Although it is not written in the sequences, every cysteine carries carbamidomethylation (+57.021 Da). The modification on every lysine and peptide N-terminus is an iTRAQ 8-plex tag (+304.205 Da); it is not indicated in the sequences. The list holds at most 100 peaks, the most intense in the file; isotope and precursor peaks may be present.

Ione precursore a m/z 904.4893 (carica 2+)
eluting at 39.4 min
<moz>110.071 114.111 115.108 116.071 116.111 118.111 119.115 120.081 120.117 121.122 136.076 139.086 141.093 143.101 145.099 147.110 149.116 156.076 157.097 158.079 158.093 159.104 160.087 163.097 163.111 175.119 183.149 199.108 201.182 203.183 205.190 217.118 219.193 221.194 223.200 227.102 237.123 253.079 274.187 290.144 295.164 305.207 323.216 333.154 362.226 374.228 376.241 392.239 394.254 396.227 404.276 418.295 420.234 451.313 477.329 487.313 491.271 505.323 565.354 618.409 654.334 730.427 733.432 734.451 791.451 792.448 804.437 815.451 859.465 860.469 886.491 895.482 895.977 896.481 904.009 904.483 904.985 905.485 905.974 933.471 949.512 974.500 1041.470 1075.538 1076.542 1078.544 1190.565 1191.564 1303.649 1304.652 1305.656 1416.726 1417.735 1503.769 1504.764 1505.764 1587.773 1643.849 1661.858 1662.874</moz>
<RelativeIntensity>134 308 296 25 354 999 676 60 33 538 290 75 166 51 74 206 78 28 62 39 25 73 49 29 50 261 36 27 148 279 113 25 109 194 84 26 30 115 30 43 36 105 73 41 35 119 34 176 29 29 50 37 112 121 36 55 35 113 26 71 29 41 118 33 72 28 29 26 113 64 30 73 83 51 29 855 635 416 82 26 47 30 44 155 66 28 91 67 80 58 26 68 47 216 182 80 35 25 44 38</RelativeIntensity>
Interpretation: SLIDTDETAVNAVR (99%)
Modified residues: only the fixed ones | Elemental formula: C69[13C]7H130N21[15N]O28 | Calculated mass: 1806.9630 Da | Precursor error: +0.6 ppm | Share of listed intensity explained: 61% | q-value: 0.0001 | Measured neutral mass: 1806.964 Da
Marked peaks: 175.119 = y_1; 274.187 = y_2; 730.427 = y_7; 859.465 = y_8; 974.500 = y_9; 1075.538 = y_10; 1190.565 = y_11; 1303.649 = y_12; 1416.726 = y_13; 392.239 = b_1; 505.323 = b_2; 618.409 = b_3; 733.432 = b_4; 949.512 = b_6; 1078.544 = b_7; 158.093 = y_1-17; 487.313 = b_2-18; 477.329 = a_2; 895.482 = precursor-18^2+; 904.483 = precursor^2+; 114.111 = reporter; 115.108 = reporter; 116.111 = reporter; 118.111 = reporter; 119.115 = reporter; 120.117 = reporter; 121.122 = reporter; 860.469 = y_8 iso1; 895.977 = precursor-18^2+ iso1; 896.481 = precursor-18^2+ iso2; 904.985 = precursor^2+ iso1; 905.485 = precursor^2+ iso2; 1076.542 = y_10 iso1; 1191.564 = y_11 iso1; 1304.652 = y_12 iso1; 1305.656 = y_12 iso2; 1417.735 = y_13 iso1

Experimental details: The sample material stems from Penaeus vannamei. The sample: material: hepatopancreas; treatment: white spot syndrome virus infection; time: 12 h post infection. Protease used: trypsin. The instrument used was Q Exactive HF.